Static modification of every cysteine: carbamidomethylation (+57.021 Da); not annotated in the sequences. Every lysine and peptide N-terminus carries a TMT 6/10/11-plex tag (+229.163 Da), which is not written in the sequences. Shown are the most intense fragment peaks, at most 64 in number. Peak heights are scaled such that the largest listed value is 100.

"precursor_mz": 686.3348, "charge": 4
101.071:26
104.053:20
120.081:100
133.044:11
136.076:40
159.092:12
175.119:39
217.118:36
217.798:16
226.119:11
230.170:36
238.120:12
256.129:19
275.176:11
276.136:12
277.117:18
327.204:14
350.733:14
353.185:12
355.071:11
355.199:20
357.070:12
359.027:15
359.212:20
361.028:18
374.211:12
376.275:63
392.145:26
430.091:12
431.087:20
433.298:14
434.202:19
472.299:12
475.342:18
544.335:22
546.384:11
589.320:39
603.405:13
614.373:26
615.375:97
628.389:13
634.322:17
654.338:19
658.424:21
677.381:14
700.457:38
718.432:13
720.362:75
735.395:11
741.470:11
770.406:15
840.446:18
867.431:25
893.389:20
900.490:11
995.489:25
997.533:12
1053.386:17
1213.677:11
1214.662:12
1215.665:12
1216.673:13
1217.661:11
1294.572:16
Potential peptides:
#1 VMEMFQPSAVVLQCGSDSLSGDR (confidence 90%)
Mods: only the fixed ones
Molecular formula: C112[13C]4H189N30[15N]O39S3
Theoretical neutral mass: 2741.3026 Da
Matched intensity: 37%
Observed mass: 2741.310 Da
Assigned peaks: 175.12 -> y1 | 434.20 -> y4 | 634.32 -> y6 | 893.39 -> y9 | 1294.57 -> y12 | 589.32 -> b3 | 720.36 -> b4 | 867.43 -> b5 | 995.49 -> b6 | 238.12 -> internal PSA-18 | 256.13 -> internal PSA | 355.20 -> internal PSAV | 101.07 -> immonium Q | 104.05 -> immonium M | 120.08 -> immonium F | 133.04 -> immonium C(cam) | 230.17 -> intact tag

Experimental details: Taxon: Rattus norvegicus. Experimental condition: material: adenohypophysis; multiplexed conditions: negative control and GnRH (gonadorelin) treated. The peptides result from digestion with trypsin. Measured on Q Exactive HF (HCD).